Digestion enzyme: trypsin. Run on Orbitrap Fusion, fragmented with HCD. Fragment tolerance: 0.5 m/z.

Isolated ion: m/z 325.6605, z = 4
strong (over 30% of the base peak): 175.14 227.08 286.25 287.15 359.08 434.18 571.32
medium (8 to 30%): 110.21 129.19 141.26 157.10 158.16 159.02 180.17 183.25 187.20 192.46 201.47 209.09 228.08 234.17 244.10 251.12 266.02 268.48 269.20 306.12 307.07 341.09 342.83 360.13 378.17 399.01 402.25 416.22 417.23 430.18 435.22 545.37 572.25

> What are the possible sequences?
SRDADALHQMR (confidence 0.99)

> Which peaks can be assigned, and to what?
mz,ion
157.10,y1-H2O
175.14,y1
180.17,b3^2
227.08,b2-NH3
244.10,b2
286.25,y4^2
306.12,y2
341.09,b3-H2O
342.83,y5^2
359.08,b3
360.13,b3 iso1
378.17,y6^2
416.22,y3-H2O
430.18,b4
434.18,y3
435.22,y3 iso1
571.32,y4
572.25,y4 iso1

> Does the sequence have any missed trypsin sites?
1: after R2.

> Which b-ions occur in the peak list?
b2, b3 and b4.